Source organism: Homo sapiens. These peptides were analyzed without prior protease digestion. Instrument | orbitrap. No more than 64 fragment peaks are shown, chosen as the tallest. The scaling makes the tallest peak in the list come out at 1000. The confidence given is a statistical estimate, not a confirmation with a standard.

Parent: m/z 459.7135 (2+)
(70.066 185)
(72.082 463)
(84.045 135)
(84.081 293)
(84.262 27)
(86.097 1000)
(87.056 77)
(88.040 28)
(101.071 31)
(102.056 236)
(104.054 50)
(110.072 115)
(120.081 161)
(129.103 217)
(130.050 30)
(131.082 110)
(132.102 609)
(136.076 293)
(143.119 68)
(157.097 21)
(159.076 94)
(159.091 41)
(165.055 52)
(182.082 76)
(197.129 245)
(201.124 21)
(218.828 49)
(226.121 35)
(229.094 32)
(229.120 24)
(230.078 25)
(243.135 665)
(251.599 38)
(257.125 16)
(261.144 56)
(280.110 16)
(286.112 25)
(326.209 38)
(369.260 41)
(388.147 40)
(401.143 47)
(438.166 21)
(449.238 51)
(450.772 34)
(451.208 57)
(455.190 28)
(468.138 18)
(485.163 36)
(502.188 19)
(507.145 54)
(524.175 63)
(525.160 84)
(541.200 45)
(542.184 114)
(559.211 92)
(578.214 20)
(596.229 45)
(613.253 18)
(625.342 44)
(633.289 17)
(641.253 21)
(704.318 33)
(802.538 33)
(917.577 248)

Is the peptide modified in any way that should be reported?
Negative.

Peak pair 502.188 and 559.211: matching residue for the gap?
Taking the difference yields 57.023, in agreement with glycine (G), residue mass 57.021.

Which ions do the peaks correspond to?
132.102 = y(1)+, 261.144 = y(2)+, 159.076 = b(2)+, 388.147 = b(4)+, 502.188 = b(5)+, 559.211 = b(6)+, 243.135 = y(2)-H2O+, 485.163 = b(5)-NH3+, 541.200 = b(6)-H2O+, 542.184 = b(6)-NH3+, 641.253 = b(7)-NH3+, 131.082 = a(2)+, 129.103 = int(GV-CO), 157.097 = int(GV), 201.124 = int(VE-CO), 229.094 = int(NN), 229.120 = int(VE), 230.078 = int(DN), 286.112 = int(NNG), 401.143 = int(DNNG), 72.082 = V immonium, 84.045 = E-H2O immonium, 86.097 = L/I immonium, 87.056 = N immonium, 88.040 = D immonium, 102.056 = E immonium

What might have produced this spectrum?
#1 SADNNGVEL | 99%

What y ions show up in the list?
y1 and y2.

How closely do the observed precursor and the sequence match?
Taking 459.7118 as the calculated m/z, the error equals +3.7 ppm.